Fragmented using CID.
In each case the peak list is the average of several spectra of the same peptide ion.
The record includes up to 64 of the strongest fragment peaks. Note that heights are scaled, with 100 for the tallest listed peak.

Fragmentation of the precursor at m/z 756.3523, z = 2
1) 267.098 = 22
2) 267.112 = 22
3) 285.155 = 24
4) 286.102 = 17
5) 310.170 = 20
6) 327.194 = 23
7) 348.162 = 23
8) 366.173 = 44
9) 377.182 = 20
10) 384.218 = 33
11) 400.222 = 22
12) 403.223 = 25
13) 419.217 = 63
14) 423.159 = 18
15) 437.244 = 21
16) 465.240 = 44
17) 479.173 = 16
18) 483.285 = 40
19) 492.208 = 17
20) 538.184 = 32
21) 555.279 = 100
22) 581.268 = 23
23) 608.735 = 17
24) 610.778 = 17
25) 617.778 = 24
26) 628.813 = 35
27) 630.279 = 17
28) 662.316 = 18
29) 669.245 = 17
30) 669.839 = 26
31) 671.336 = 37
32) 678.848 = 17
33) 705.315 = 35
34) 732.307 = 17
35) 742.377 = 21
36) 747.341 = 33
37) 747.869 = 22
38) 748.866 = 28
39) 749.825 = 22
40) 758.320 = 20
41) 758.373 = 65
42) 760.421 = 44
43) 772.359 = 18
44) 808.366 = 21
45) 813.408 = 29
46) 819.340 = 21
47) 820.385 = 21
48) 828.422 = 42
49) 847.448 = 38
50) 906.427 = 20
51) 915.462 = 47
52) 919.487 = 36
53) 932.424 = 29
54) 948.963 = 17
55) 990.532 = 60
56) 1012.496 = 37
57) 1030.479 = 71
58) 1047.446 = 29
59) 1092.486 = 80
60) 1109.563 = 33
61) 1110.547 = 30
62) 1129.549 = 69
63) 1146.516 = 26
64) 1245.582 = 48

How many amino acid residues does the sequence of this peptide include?
It contains 13 residues.

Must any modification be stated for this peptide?
The answer is no.

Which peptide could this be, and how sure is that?
- HEVVDIDADDEVR 0.99

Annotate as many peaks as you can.
403.223 = y3, 819.340 = y7, 932.424 = y8, 1047.446 = y9, 1146.516 = y10, 1245.582 = y11, 366.173 = b3, 465.240 = b4, 808.366 = b7, 348.162 = b3-H2O, 437.244 = a4, 747.341 = precursor-H2O²⁺

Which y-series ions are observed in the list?
y3, y7, y8, y9, y10 and y11.

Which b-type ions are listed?
b3, b4 and b7.

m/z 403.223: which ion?
That's y3 at m/z 403.223, in other words the last 3 residues (EVR), charge 1+.